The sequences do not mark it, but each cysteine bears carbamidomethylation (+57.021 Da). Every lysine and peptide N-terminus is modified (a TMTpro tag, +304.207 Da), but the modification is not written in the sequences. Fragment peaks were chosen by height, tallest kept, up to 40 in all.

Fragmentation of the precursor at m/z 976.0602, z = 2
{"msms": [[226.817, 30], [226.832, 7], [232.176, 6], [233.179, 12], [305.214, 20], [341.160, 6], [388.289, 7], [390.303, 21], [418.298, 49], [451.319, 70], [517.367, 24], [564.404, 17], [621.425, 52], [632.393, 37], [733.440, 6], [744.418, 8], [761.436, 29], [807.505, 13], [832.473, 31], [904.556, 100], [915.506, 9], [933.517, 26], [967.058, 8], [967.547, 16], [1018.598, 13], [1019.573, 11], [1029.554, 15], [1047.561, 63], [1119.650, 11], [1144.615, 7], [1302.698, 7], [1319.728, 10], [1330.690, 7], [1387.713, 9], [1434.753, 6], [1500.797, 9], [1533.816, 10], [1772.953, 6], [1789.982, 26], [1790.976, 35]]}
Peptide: IVDEATNPWGIK, 99%
Calculated monoisotopic mass: 1950.1072 Da
Precursor error: -0.7 ppm
Bond coverage: 11 of 11
Order not shown by the fragments: none
What each peak is: tag ion at 305.214, int. PWG at 341.160, a(1) at 390.303, b(1) at 418.298, y(1) at 451.319, b(2) at 517.367, y(2) at 564.404, y(3) at 621.425, b(3) at 632.393, a(4) at 733.440, b(4) at 761.436, y(4) at 807.505, b(5) at 832.473, y(5) at 904.556, b(6)-H2O at 915.506, b(6) at 933.517, prec-H2O(2+) at 967.058, prec-NH3(2+) at 967.547, y(6) at 1018.598, a(7) at 1019.573, b(7)-H2O at 1029.554, b(7) at 1047.561, y(7) at 1119.650, b(8) at 1144.615, y(9)-NH3 at 1302.698, y(9) at 1319.728, b(9) at 1330.690, b(10) at 1387.713, y(10) at 1434.753, b(11) at 1500.797, y(11) at 1533.816

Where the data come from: Protease for the digest: trypsin. The mass spectrometer used for acquisition was Orbitrap Fusion Lumos.